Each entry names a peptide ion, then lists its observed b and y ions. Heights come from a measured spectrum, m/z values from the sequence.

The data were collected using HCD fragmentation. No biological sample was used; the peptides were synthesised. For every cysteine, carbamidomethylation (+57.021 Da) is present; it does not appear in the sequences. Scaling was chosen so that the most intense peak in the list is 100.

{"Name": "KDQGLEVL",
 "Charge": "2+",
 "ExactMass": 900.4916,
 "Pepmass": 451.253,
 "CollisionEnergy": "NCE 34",
 "peaks": {"132.102": [100, "y1"], "215.108": [1, "b4++"], "231.170": [28, "y2"], "244.129": [14, "b2"], "271.650": [1, "b5++"], "336.172": [2, "b6++"], "360.213": [1, "y3"], "372.188": [6, "b3"], "385.706": [1, "b7++"], "429.209": [12, "b4"], "542.293": [21, "b5"], "671.336": [56, "b6"], "770.404": [17, "b7"]}}

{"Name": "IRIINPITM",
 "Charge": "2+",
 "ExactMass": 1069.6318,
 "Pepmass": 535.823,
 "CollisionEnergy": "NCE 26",
 "peaks": {"150.058": [19, "y1"], "251.106": [66, "y2"], "305.705": [7, "b5++"], "354.232": [39, "b6++"], "410.774": [8, "b7++"], "461.243": [6, "y4"], "461.298": [35, "b8++"], "496.361": [6, "b4"], "575.286": [5, "y5"], "610.404": [79, "b5"], "820.540": [100, "b7"], "921.588": [14, "b8"]}}

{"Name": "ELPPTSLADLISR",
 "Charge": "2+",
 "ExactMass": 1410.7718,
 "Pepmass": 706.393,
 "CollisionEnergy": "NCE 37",
 "peaks": {"175.119": [36, "y1"], "243.134": [11, "b2"], "262.151": [18, "y2"], "488.319": [38, "y4"], "536.803": [43, "y10++"], "585.330": [100, "y11++"], "603.346": [14, "y5"], "674.383": [29, "y6"], "787.467": [13, "y7"], "874.499": [51, "y8"], "975.547": [59, "y9"], "1072.600": [89, "y10"], "1169.652": [19, "y11"]}}

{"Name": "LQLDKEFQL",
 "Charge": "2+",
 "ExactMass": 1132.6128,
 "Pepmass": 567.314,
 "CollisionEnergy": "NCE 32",
 "peaks": {"132.102": [15, "y1"], "242.150": [100, "b2"], "260.160": [5, "y2"], "355.234": [5, "b3"], "390.200": [4, "y6++"], "407.229": [5, "y3"], "470.261": [6, "b4"], "501.766": [36, "b8++"], "664.366": [11, "y5"], "727.398": [10, "b6"], "779.393": [25, "y6"], "874.467": [15, "b7"], "892.477": [67, "y7"], "1002.525": [6, "b8"], "1020.536": [3, "y8"]}}